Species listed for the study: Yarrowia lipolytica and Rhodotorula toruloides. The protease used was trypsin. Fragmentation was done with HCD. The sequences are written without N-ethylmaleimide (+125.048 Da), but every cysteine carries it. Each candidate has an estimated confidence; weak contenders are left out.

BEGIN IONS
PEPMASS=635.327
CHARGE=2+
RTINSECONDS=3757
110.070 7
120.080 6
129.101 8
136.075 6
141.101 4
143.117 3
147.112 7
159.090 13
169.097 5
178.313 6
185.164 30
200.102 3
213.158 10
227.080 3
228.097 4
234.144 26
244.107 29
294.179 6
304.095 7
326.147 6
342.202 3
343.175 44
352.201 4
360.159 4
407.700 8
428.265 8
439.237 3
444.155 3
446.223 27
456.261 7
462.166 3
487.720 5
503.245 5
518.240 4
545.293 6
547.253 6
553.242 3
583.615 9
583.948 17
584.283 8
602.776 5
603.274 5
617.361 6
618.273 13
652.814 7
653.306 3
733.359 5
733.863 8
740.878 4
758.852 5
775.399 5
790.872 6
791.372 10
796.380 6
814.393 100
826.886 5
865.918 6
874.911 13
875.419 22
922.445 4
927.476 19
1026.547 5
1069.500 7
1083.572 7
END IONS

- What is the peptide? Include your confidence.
  WGVIPVDGDSPK
Reliability: 99%

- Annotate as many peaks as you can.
  129.101  y1-H2O
147.112  y1
159.090  Imm-W
185.164  int(VI-CO)
213.158  int(VI)
244.107  b2
343.175  b3
407.700  y8(2+)
428.265  a4
446.223  y4
456.261  b4
503.245  y5
618.273  y6
796.380  y8-H2O
814.393  y8
927.476  y9
1026.547  y10
1083.572  y11

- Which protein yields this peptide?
  UDP-glucose:glycoprotein glucosyltransferase (AAT19DRAFT_9128, A0A2T0AJC7, Rhodotorula toruloides), residues 216 to 227.

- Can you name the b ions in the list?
  b2, b3 and b4.

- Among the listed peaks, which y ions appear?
  y1, y4, y5, y6, y8, y9, y10 and y11.